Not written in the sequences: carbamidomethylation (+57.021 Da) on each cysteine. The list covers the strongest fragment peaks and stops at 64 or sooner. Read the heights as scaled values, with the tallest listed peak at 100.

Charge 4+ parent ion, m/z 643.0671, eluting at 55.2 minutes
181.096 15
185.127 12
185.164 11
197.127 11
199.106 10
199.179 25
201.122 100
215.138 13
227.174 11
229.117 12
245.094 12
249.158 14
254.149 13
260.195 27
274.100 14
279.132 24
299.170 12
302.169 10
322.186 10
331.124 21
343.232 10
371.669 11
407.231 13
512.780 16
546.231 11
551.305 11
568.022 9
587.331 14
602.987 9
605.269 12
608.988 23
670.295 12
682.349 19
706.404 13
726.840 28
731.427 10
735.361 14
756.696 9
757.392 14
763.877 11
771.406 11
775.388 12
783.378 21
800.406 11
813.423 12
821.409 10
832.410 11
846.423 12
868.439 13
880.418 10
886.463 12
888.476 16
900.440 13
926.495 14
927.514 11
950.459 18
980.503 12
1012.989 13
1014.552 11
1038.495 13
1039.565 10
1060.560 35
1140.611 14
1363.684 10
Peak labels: {"y2": 260.195, "y3": 407.231, "y6": 821.409, "y7": 950.459, "y11": 1363.684, "y11++": 682.349, "y12++": 763.877, "y13++": 832.410, "y19+++": 756.696, "b2": 201.122, "b3": 302.169, "y3-CH4SO": 343.232, "y7-CH4SO": 886.463, "y8-CH4SO": 1014.552, "y13-CH4SO++": 800.406, "int. PM[Oxidation]GGFV": 605.269}
Suggested sequence: SITPM[Oxidation]GGFVHYGEVKEDWLM[Oxidation]LK
Estimated confidence: 0.90
Molecular formula: C117H177N27O34S2 | Calculated monoisotopic mass: 2568.2393 Da | Error: +0.0 ppm | Protein: 60S ribosomal protein L3 (PHATR_13361, B5Y405) | Location: 304-325 | Stretches of unproven order: S1-I2, P4-V9, G12-K15, D17-L19, L21-K22

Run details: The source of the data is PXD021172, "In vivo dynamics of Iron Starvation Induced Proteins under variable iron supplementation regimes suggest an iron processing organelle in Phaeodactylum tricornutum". Organism of origin: Phaeodactylum tricornutum. Sample conditions: material: cells. Protein cleavage by trypsin. These spectra were measured on Q Exactive Plus.